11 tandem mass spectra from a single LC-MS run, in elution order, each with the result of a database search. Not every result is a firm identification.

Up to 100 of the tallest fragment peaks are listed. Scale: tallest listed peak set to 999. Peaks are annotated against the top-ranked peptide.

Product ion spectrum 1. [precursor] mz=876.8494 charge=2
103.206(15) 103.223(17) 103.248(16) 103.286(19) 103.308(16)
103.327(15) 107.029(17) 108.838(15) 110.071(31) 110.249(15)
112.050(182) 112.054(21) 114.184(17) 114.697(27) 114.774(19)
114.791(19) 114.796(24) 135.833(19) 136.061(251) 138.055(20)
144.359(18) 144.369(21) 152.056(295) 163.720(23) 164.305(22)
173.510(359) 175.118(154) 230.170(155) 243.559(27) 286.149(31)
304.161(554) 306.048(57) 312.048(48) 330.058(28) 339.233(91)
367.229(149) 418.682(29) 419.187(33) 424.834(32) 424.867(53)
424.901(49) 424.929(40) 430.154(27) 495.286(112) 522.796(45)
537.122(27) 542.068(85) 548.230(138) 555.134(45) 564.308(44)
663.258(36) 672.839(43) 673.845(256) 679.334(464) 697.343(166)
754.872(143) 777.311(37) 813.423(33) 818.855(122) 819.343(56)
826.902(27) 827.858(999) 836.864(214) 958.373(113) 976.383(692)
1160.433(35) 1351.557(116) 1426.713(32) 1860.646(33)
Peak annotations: 175.118 = y(1) | 304.161 = y(2) | 419.187 = y(3) | 548.230 = y(4) | 663.258 = y(5) | 976.383 = y(8) | 367.229 = b(1) | 495.286 = b(2) | 777.311 = b(4) | 286.149 = y(2)-H2O | 958.373 = y(8)-H2O | 1160.433 = y(10)-H3PO4 | 564.308 = b(3)-H3PO4 | 679.334 = b(4)-H3PO4 | 1351.557 = b(10)-H3PO4 | 339.233 = a(1) | 827.858 = parent-H3PO4^2 | 110.071 = Imm-H | 230.170 = intact tag
Leading candidate: [TMT6plex]-HQS[Phospho]DPSEDEDER
Assignment confidence: 99%
Close rivals: none
Modified residues: a TMT 6/10/11-plex tag on the N-terminus and phosphorylation on S3; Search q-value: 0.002; Observed mass: 1751.684 Da

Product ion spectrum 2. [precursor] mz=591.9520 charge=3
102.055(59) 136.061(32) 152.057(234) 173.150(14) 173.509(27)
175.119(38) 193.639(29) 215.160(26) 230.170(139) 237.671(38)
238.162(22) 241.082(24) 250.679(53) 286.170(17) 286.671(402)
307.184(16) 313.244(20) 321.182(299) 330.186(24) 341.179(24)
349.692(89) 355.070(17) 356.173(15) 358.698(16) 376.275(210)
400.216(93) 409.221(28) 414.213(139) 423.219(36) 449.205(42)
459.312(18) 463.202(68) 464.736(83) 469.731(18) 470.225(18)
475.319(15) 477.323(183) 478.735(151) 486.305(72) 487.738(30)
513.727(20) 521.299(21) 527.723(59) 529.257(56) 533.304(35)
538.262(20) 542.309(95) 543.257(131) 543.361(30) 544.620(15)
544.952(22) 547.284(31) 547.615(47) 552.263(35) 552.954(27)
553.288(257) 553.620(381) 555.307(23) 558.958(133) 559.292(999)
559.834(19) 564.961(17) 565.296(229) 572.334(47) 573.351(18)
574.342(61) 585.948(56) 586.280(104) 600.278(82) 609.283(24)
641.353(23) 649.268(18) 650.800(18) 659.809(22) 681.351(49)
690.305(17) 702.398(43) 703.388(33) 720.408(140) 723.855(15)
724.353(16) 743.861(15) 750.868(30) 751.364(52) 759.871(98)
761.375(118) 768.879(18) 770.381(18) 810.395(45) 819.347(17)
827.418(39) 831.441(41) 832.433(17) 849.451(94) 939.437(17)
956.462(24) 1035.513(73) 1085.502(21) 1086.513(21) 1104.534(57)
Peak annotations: 376.275 = y(1) | 477.323 = y(2) | 720.408 = y(4) | 849.451 = y(5) | 1035.513 = y(7) | 193.639 = b(1)^2 | 572.334 = b(3) | 286.671 = b(3)^2 | 463.202 = b(6)^2 | 527.723 = b(7)^2 | 649.268 = b(9)^2 | 459.312 = y(2)-H2O | 573.351 = y(3)-H2O | 574.342 = y(3)-NH3 | 702.398 = y(4)-H2O | 703.388 = y(4)-NH3 | 831.441 = y(5)-H2O | 1104.534 = y(8)-H3PO4 | 555.307 = b(3)-NH3 | 641.353 = b(4)-H3PO4 | 321.182 = b(4)-H3PO4^2 | 349.692 = b(5)-H3PO4^2 | 827.418 = b(6)-H3PO4 | 414.213 = b(6)-H3PO4^2 | 956.462 = b(7)-H3PO4 | 478.735 = b(7)-H3PO4^2 | 1085.502 = b(8)-H3PO4 | 543.257 = b(8)-H3PO4^2 | 600.278 = b(9)-H3PO4^2 | 650.800 = b(10)-H3PO4^2 | 559.292 = parent-H3PO4^3 | 585.948 = parent-H2O^3 | 586.280 = parent-NH3^3 | 102.055 = Imm-E | 230.170 = intact tag | 1086.513 = b(8)-H3PO4 isotope
Leading candidate: [TMT6plex]-RADS[Phospho]GEEENTK[TMT6plex]
Assignment confidence: 99%
Close rivals: none
Modified residues: a TMT 6/10/11-plex tag on the N-terminus, phosphorylation on S4 and a TMT 6/10/11-plex tag on K11; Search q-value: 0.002; Observed mass: 1772.834 Da

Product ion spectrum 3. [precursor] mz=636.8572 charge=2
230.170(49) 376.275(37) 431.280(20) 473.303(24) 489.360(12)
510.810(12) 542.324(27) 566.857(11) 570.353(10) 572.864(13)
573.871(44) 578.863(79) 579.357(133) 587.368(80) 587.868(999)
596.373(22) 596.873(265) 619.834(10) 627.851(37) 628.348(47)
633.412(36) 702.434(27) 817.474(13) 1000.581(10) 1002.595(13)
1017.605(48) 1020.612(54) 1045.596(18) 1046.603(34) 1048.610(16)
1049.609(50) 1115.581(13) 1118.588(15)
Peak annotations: 376.275 = y(1) | 489.360 = y(2) | 633.412 = y(4) | 473.303 = b(2) | 702.434 = y(5)-H3PO4 | 542.324 = b(3)-H3PO4 | 587.868 = parent-H3PO4^2 | 627.851 = parent-H2O^2 | 628.348 = parent-NH3^2 | 230.170 = intact tag
Leading candidate: [TMT6plex]-SRS[Phospho]GSIK[TMT6plex]
Assignment confidence: 90%
Close rivals: none
Modified residues: a TMT 6/10/11-plex tag on the N-terminus, phosphorylation on S3 and a TMT 6/10/11-plex tag on K7; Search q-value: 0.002; Observed mass: 1271.700 Da

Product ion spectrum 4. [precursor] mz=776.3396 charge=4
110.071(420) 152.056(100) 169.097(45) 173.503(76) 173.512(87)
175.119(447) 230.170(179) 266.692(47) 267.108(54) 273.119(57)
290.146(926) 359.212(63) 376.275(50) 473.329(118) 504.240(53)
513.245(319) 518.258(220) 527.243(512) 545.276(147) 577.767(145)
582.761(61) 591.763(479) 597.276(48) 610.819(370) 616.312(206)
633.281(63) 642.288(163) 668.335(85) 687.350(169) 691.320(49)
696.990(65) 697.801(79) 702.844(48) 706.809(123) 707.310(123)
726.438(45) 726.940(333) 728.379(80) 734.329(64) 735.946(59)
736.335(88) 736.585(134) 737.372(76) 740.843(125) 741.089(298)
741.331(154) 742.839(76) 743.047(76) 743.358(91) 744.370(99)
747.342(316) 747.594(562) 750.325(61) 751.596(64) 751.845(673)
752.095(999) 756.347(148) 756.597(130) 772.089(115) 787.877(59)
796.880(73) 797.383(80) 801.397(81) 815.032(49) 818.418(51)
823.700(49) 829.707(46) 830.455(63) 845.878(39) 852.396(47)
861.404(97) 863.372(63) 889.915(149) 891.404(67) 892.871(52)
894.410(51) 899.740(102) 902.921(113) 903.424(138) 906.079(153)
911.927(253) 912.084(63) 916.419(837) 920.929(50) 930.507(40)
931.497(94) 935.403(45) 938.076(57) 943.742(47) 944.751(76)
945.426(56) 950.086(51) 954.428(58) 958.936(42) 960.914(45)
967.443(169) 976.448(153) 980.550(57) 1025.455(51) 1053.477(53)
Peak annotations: 175.119 = y(1) | 290.146 = y(2) | 518.258 = y(4) | 633.281 = y(5) | 734.329 = y(6) | 863.372 = y(7) | 610.819 = y(8)^2 | 668.335 = y(9)^2 | 845.878 = y(12)^2 | 960.914 = y(14)^2 | 359.212 = b(1) | 545.276 = b(3) | 616.312 = b(4) | 687.350 = b(5) | 744.370 = b(6) | 801.397 = b(7) | 916.419 = b(8) | 1053.477 = b(9) | 527.243 = b(9)^2 | 591.763 = b(10)^2 | 642.288 = b(11)^2 | 706.809 = b(12)^2 | 750.325 = b(13)^2 | 273.119 = y(2)-NH3 | 702.844 = y(10)-H3PO4^2 | 796.880 = y(12)-H3PO4^2 | 861.404 = y(13)-H3PO4^2 | 911.927 = y(14)-H3PO4^2 | 976.448 = y(15)-H3PO4^2 | 582.761 = b(10)-H2O^2 | 697.801 = b(12)-H2O^2 | 892.871 = b(16)-H3PO4^2 | 772.089 = parent-NH3^4 | 267.108 = internal HE | 110.071 = Imm-H | 230.170 = intact tag | 707.310 = b(12)^2 isotope | 797.383 = y(12)-H3PO4^2 isotope
Leading candidate: [TMT6plex]-EGEAAGGDHETESTS[Phospho]DK[TMT6plex]ETDIDDR
Assignment confidence: 90%
Close rivals: [TMT6plex]-EGEAAGGDHETES[Phospho]TSDK[TMT6plex]ETDIDDR 5%
Modified residues: a TMT 6/10/11-plex tag on the N-terminus, phosphorylation on S15 and a TMT 6/10/11-plex tag on K17; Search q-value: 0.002; Observed mass: 3101.329 Da

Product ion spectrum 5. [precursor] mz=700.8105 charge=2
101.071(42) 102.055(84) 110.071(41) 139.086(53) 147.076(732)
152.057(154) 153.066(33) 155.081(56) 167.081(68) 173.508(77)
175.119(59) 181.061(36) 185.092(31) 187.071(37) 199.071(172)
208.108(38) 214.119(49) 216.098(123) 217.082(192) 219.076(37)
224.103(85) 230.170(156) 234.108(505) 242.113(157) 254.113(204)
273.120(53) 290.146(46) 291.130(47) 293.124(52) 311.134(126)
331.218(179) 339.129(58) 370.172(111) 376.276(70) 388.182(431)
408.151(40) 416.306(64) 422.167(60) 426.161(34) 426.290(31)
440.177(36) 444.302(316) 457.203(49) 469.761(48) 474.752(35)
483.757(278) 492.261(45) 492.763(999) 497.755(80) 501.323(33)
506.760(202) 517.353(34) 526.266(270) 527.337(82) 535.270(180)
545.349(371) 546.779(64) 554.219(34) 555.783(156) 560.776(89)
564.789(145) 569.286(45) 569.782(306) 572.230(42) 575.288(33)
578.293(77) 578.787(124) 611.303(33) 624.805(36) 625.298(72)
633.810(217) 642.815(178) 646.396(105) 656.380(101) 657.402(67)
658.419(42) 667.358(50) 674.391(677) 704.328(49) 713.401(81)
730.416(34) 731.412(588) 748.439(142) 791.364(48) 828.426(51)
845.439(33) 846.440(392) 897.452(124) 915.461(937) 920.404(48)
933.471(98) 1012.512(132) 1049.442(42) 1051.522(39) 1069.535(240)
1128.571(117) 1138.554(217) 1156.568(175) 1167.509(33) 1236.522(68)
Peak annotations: 147.076 = y(1) | 234.108 = y(2) | 291.130 = y(3) | 388.182 = y(4) | 331.218 = b(1) | 444.302 = b(2) | 545.349 = b(3) | 674.391 = b(4) | 731.412 = b(5) | 846.440 = b(6) | 1167.509 = b(9) | 216.098 = y(2)-H2O | 217.082 = y(2)-NH3 | 273.120 = y(3)-H2O | 370.172 = y(4)-H2O | 457.203 = y(5)-H3PO4 | 572.230 = y(6)-H3PO4 | 426.290 = b(2)-H2O | 527.337 = b(3)-H2O | 656.380 = b(4)-H2O | 713.401 = b(5)-H2O | 828.426 = b(6)-H2O | 915.461 = b(7)-H3PO4 | 1012.512 = b(8)-H3PO4 | 1069.535 = b(9)-H3PO4 | 1156.568 = b(10)-H3PO4 | 1236.522 = b(10)-H2O | 416.306 = a(2) | 517.353 = a(3) | 646.396 = a(4) | 155.081 = internal PG | 187.071 = internal EG | 224.103 = internal PGS-H2O | 242.113 = internal PGS | 101.071 = Imm-Q | 102.055 = Imm-E | 230.170 = intact tag
Leading candidate: [TMT6plex]-TLTEGDS[Phospho]PGSQ
Assignment confidence: 99%
Close rivals: none
Modified residues: a TMT 6/10/11-plex tag on the N-terminus and phosphorylation on S7; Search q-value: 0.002; Observed mass: 1399.606 Da

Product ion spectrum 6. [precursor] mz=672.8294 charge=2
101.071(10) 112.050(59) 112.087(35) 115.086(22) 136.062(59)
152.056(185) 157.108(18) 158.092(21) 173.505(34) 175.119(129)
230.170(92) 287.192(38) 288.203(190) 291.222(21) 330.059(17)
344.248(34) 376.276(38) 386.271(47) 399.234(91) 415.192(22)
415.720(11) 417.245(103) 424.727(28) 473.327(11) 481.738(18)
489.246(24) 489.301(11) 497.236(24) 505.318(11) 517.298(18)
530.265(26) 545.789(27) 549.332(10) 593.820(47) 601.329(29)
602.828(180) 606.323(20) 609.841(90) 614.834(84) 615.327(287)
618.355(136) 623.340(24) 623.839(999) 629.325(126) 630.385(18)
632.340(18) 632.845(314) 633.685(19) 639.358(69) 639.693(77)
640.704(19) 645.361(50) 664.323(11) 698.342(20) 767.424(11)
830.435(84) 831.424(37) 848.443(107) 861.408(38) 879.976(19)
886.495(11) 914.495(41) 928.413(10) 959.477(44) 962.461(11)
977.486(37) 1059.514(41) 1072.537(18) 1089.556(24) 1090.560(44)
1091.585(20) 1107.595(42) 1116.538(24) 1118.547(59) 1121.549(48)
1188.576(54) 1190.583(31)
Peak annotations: 175.119 = y(1) | 288.203 = y(2) | 417.245 = y(3) | 629.325 = y(5) | 386.271 = b(1) | 549.332 = b(2) | 928.413 = b(5) | 157.108 = y(1)-H2O | 158.092 = y(1)-NH3 | 399.234 = y(3)-H2O | 698.342 = y(6)-H3PO4 | 861.408 = y(7)-H3PO4 | 618.355 = b(3)-H3PO4 | 830.435 = b(5)-H3PO4 | 415.720 = b(5)-H3PO4^2 | 959.477 = b(6)-H3PO4 | 623.839 = parent-H3PO4^2 | 112.087 = Imm-R-NH3 | 230.170 = intact tag
Leading candidate: [TMT6plex]-RYS[Phospho]PDELR
Assignment confidence: 99%
Close rivals: none
Modified residues: a TMT 6/10/11-plex tag on the N-terminus and phosphorylation on S3; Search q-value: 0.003; Observed mass: 1343.644 Da

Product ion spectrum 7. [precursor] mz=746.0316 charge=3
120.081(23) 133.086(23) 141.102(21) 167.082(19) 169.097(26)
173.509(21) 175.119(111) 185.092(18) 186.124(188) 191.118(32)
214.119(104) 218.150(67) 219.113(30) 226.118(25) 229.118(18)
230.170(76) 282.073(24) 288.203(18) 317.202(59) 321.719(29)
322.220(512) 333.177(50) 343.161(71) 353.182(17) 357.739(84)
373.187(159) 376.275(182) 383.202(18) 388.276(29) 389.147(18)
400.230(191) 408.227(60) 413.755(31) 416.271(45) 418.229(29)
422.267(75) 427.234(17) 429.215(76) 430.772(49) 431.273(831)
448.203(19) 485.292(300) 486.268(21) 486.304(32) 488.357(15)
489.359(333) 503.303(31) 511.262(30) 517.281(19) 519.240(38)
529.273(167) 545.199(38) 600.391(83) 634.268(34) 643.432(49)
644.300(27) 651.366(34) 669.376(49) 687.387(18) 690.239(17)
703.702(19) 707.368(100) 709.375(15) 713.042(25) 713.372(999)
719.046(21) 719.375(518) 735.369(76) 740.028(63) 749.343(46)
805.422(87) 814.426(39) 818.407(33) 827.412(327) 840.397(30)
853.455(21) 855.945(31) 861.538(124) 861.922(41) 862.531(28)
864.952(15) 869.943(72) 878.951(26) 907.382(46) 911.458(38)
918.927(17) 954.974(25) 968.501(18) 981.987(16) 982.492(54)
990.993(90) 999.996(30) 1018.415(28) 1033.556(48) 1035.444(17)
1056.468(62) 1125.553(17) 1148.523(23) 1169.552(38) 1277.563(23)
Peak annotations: 175.119 = y(1) | 400.230 = y(3) | 529.273 = y(4) | 644.300 = y(5) | 429.215 = y(7)^2 | 735.369 = y(13)^2 | 827.412 = y(15)^2 | 317.202 = b(1) | 416.271 = b(2) | 918.927 = b(15)^2 | 383.202 = y(3)-NH3 | 511.262 = y(4)-H2O | 840.397 = y(7)-NH3 | 1056.468 = y(9)-NH3 | 1169.552 = y(10)-NH3 | 818.407 = y(15)-H2O^2 | 861.922 = y(16)-H3PO4^2 | 911.458 = y(17)-H3PO4^2 | 485.292 = b(3)-H3PO4 | 669.376 = b(5)-H3PO4 | 749.343 = b(5)-H2O | 853.455 = b(7)-H3PO4 | 805.422 = b(14)-H3PO4^2 | 869.943 = b(15)-H3PO4^2 | 982.492 = b(17)-H3PO4^2 | 388.276 = a(2) | 713.372 = parent-H3PO4^3 | 740.028 = parent-H2O^3 | 230.170 = intact tag
Leading candidate: [TMT6plex]-SVS[Phospho]PSPSVLSEGRDEPQR
Assignment confidence: 55%
Close rivals: [TMT6plex]-SVSPS[Phospho]PSVLSEGRDEPQR 40%
Observed mass: 2235.073 Da

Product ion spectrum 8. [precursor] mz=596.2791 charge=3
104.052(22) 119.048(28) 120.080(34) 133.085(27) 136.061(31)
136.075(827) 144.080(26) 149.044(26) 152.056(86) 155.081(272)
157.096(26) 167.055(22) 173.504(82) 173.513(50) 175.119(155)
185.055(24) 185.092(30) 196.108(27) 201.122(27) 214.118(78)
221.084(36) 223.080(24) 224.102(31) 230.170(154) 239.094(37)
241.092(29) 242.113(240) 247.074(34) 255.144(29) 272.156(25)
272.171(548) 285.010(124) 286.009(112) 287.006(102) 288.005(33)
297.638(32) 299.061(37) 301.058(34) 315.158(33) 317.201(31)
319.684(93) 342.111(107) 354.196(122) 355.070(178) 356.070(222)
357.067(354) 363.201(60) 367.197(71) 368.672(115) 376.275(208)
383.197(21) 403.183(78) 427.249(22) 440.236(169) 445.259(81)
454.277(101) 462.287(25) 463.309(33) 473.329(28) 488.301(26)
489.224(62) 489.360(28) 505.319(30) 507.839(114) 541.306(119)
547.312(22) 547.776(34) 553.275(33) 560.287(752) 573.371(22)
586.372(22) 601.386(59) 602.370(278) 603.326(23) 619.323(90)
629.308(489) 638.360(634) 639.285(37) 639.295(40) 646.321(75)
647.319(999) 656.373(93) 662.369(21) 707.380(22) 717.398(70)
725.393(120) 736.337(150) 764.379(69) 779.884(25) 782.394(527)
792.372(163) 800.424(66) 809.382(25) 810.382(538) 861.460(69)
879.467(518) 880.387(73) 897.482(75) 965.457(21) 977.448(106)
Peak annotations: 175.119 = y(1) | 272.171 = y(2) | 639.285 = y(5) | 736.337 = y(6) | 368.672 = y(6)^2 | 880.387 = y(8) | 977.448 = y(9) | 489.224 = y(9)^2 | 317.201 = b(1) | 445.259 = b(2) | 560.287 = b(3) | 647.319 = b(4) | 810.382 = b(5) | 255.144 = y(2)-NH3 | 454.277 = y(4)-H3PO4 | 541.306 = y(5)-H3PO4 | 638.360 = y(6)-H3PO4 | 319.684 = y(6)-H3PO4^2 | 725.393 = y(7)-H3PO4 | 363.201 = y(7)-H3PO4^2 | 403.183 = y(7)-H2O^2 | 879.467 = y(9)-H3PO4 | 440.236 = y(9)-H3PO4^2 | 427.249 = b(2)-H2O | 629.308 = b(4)-H2O | 792.372 = b(5)-H2O | 619.323 = a(4) | 155.081 = internal PG | 157.096 = internal SP-CO | 185.092 = internal SP | 201.122 = internal SL | 224.102 = internal PGS-H2O | 242.113 = internal PGS | 136.075 = Imm-Y | 230.170 = intact tag
Leading candidate: [TMT6plex]-SQDSYPGSPSLS[Phospho]PR
Assignment confidence: 98%
Close rivals: none
Modified residues: a TMT 6/10/11-plex tag on the N-terminus and phosphorylation on S12; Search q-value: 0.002; Observed mass: 1785.815 Da

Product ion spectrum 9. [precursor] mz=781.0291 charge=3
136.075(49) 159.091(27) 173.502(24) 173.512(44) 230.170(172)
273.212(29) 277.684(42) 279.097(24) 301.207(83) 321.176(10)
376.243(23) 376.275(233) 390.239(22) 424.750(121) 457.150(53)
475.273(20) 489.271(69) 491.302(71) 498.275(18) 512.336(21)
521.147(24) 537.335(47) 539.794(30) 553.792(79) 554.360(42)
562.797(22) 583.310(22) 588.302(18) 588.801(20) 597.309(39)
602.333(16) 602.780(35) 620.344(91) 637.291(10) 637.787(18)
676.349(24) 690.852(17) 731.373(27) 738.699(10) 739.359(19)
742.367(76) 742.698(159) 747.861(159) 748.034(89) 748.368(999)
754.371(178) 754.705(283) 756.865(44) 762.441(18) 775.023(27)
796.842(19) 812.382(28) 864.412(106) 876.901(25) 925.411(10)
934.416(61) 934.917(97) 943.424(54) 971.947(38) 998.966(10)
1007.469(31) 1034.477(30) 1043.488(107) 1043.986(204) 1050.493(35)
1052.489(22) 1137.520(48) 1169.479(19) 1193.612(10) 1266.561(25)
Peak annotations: 376.275 = y(1) | 491.302 = y(2) | 620.344 = y(3) | 864.412 = y(5) | 1050.493 = y(6) | 1137.520 = y(7) | 1266.561 = y(8) | 301.207 = b(1) | 554.360 = b(3) | 277.684 = b(3)^2 | 390.239 = b(5)^2 | 602.780 = b(8)^2 | 796.842 = b(11)^2 | 602.333 = y(3)-H2O | 731.373 = y(4)-H2O | 971.947 = y(14)-H3PO4^2 | 537.335 = b(3)-NH3 | 762.441 = b(5)-NH3 | 424.750 = b(6)-H3PO4^2 | 489.271 = b(7)-H3PO4^2 | 553.792 = b(8)-H3PO4^2 | 1193.612 = b(9)-H3PO4 | 597.309 = b(9)-H3PO4^2 | 637.291 = b(9)-H2O^2 | 637.787 = b(9)-NH3^2 | 747.861 = b(11)-H3PO4^2 | 812.382 = b(12)-H3PO4^2 | 876.901 = b(13)-H3PO4^2 | 934.416 = b(14)-H3PO4^2 | 273.212 = a(1) | 748.368 = parent-H3PO4^3 | 775.023 = parent-H2O^3 | 159.091 = Imm-W | 230.170 = intact tag | 934.917 = b(14)-H3PO4^2 isotope
Leading candidate: [TMT6plex]-APRPQS[Phospho]EESWDEEDK[TMT6plex]
Assignment confidence: 99%
Close rivals: none
Modified residues: a TMT 6/10/11-plex tag on the N-terminus, phosphorylation on S6 and a TMT 6/10/11-plex tag on K15; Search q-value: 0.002; Observed mass: 2340.065 Da

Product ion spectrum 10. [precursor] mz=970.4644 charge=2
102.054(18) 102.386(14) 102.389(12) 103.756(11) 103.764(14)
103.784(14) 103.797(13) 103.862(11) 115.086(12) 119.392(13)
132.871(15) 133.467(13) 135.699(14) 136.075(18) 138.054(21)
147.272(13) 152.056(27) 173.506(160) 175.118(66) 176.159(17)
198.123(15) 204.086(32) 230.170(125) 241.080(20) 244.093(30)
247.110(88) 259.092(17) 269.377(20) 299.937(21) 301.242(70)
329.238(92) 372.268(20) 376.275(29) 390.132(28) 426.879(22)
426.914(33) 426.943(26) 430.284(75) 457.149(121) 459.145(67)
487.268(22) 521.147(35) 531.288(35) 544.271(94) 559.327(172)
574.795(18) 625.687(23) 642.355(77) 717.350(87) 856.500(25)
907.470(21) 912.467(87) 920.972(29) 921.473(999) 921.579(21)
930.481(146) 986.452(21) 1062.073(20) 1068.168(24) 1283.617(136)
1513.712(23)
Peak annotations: 175.118 = y(1) | 531.288 = y(4) | 717.350 = y(6) | 329.238 = b(1) | 430.284 = b(2) | 559.327 = b(3) | 856.500 = b(6) | 986.452 = y(9)-H3PO4 | 1283.617 = y(12)-H3PO4 | 1513.712 = y(14)-H3PO4 | 301.242 = a(1) | 921.473 = parent-H3PO4^2 | 102.054 = Imm-E | 230.170 = intact tag
Leading candidate: [TMT6plex]-VTEPISAES[Phospho]GEQVER
Assignment confidence: 95%
Close rivals: none
Modified residues: a TMT 6/10/11-plex tag on the N-terminus and phosphorylation on S9; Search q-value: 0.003; Observed mass: 1938.914 Da

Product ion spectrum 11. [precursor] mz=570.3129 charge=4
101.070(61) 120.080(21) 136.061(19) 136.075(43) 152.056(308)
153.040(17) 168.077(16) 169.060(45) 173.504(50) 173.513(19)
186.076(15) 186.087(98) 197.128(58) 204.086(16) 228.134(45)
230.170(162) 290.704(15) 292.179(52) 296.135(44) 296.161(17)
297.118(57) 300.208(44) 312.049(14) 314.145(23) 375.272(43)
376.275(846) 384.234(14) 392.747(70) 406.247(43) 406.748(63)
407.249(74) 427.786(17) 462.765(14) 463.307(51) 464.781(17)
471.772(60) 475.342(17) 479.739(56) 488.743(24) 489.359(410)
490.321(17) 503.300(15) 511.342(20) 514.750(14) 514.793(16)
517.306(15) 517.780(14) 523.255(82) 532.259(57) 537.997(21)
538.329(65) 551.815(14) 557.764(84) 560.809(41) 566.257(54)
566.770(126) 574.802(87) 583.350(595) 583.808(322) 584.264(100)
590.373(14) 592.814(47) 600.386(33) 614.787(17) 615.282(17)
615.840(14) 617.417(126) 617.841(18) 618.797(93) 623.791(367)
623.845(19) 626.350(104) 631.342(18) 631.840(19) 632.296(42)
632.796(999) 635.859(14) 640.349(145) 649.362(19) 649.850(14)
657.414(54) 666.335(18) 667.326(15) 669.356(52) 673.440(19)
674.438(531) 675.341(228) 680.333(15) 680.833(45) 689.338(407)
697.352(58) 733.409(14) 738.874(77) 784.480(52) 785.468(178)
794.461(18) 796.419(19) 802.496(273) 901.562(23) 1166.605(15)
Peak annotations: 376.275 = y(1) | 489.359 = y(2) | 617.417 = y(3) | 674.438 = y(4) | 802.496 = y(5) | 901.562 = y(6) | 488.743 = b(7)^2 | 532.259 = b(8)^2 | 632.796 = b(10)^2 | 689.338 = b(11)^2 | 738.874 = b(12)^2 | 600.386 = y(3)-NH3 | 657.414 = y(4)-NH3 | 785.468 = y(5)-NH3 | 583.350 = b(4)-H3PO4 | 292.179 = b(4)-H3PO4^2 | 479.739 = b(7)-H2O^2 | 523.255 = b(8)-H2O^2 | 566.770 = b(9)-H2O^2 | 1166.605 = b(10)-H3PO4 | 583.808 = b(10)-H3PO4^2 | 623.791 = b(10)-H2O^2 | 640.349 = b(11)-H3PO4^2 | 680.333 = b(11)-H2O^2 | 186.087 = internal QG | 228.134 = internal NI | 296.161 = internal PPT | 314.145 = internal QGQ | 584.264 = internal PPTSSN | 101.070 = Imm-Q | 230.170 = intact tag
Leading candidate: [TMT6plex]-ARGS[Phospho]PPTSSNIVQGQIK[TMT6plex]
Assignment confidence: 98%
Close rivals: none
Modified residues: a TMT 6/10/11-plex tag on the N-terminus, phosphorylation on S4 and a TMT 6/10/11-plex tag on K17; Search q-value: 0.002; Observed mass: 2277.222 Da

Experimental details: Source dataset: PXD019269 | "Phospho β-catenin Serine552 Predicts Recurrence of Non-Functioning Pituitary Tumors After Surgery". Sample species: Homo sapiens. Experimental condition: material: pituitary tumour tissue; clinical group: non-functioning pituitary tumour; extract: TiO2 phosphopeptide enrichment; tmt channels: non-invasive/non-recurrent (126), invasive (127, 129), recurrent (130); fraction: bRPLC fraction 5. Cleaved with trypsin. These are HCD spectra acquired on LTQ Orbitrap.